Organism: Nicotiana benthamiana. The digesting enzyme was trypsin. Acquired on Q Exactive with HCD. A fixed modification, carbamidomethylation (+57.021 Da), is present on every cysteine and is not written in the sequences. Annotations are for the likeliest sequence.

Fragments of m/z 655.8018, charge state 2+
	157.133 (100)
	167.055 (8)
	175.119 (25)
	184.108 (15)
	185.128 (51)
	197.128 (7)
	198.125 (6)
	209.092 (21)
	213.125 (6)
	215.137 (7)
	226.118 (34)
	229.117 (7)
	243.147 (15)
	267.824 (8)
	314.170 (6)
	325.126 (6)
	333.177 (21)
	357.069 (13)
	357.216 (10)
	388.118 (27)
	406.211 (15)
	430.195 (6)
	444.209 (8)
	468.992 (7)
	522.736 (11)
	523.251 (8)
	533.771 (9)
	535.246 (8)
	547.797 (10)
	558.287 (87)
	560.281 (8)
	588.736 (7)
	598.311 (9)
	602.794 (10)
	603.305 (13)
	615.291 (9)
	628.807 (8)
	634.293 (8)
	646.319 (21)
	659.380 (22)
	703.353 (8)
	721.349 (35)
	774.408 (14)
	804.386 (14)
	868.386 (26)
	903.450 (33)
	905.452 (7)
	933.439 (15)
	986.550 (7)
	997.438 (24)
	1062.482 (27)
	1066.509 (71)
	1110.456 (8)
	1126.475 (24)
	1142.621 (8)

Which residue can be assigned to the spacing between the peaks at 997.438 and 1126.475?
The gap comes to 129.037. The residue that fits is glutamate (E), residue mass 129.043.

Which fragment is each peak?
333.177 -> y3, 558.287 -> y5, 721.349 -> y6, 868.386 -> y7, 997.438 -> y8, 1126.475 -> y9, 185.128 -> b2, 314.170 -> b3, 444.209 -> y4-17, 804.386 -> y7-64, 157.133 -> a2

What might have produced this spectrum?
ALEEM[Oxidation]YPQGEK, secure, 99%
Probable second peptide in the scan: NKYEDEINKR (2+, m/z 654.83): 175.119 -> y1, 243.147 -> b2, 406.211 -> b3, 659.380 -> y5, 774.408 -> y6, 903.450 -> y7, 1066.509 -> y8